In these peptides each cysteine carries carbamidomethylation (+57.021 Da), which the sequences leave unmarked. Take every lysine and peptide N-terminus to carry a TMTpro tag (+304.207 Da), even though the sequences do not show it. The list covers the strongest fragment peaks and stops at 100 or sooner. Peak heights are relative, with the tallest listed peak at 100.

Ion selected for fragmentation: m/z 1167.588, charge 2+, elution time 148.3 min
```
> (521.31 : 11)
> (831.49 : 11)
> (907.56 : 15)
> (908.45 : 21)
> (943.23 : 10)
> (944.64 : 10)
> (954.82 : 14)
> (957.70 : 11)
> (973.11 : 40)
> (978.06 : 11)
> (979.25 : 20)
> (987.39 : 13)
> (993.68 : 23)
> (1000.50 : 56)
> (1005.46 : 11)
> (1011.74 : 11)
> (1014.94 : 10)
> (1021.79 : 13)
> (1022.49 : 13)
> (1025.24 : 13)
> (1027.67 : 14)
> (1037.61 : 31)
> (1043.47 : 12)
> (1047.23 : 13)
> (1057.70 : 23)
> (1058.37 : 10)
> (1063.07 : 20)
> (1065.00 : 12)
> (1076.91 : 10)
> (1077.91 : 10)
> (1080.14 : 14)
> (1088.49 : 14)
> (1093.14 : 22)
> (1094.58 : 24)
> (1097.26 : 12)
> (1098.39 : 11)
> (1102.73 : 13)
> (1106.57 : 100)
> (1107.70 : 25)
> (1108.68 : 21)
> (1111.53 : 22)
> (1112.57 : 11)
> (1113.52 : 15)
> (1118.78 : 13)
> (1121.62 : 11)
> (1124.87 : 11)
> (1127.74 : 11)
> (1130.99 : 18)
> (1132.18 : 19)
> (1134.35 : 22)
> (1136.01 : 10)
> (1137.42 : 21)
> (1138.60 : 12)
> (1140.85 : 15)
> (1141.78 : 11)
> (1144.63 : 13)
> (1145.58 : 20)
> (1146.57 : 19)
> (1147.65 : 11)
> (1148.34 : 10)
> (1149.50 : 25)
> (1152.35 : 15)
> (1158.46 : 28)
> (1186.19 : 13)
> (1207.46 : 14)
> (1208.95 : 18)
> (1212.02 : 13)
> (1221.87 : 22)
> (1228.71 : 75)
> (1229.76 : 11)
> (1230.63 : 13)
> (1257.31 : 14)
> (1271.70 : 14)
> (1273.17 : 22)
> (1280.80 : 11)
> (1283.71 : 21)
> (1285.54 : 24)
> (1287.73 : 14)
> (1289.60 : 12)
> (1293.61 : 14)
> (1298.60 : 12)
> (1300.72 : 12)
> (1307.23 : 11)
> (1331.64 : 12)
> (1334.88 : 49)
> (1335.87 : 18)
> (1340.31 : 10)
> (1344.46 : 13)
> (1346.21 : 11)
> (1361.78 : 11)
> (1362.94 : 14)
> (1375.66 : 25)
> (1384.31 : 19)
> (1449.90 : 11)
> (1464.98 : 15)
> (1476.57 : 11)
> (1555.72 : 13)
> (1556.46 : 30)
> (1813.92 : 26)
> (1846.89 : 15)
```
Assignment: SEGFCDIDFQTLESILR
Probability correct: 99%
Molecular formula: C96[13C]7H161N23[15N]2O34S
Calculated mass: 2333.1534 Da
Backbone bonds with an ion: 8 of 16
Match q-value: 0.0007
Source protein: BTB/POZ domain-containing protein 3 (BTBD3, Q9Y2F9)
Position in protein: 258-274
Precursor neutral mass: 2333.161 Da
Order not shown by the fragments: S1-E2, G3-C5, T11-E13, S14-R17
Assignments: 1106.57 = y9, 1228.71 = b8, 1000.50 = b6, 1334.88 = y11, 1813.92 = y15, 1375.66 = b9, 1107.70 = y9 M+1, 1221.87 = y10, 1335.87 = y11 M+1, 1113.52 = b7, 907.56 = y15++, 1846.89 = b13, 831.49 = y7, 521.31 = b2, 1449.90 = y12, 1229.76 = b8 M+1

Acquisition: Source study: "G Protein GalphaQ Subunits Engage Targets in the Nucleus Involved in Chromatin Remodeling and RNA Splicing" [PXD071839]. The origin of the sample is Homo sapiens. Experimental condition: strain: HEK293A; material: cells; extract: streptavidin pulldown of biotinylated proteins; multiplexed conditions: Galphaq(Q209L)-TurboID, Galphaq(wild type)-TurboID, TurboID-CaaX control. Protease used: trypsin. Spectra from Orbitrap Fusion, fragmentation method CID. Fragments were measured at unit resolution, so match them within 0.5 m/z.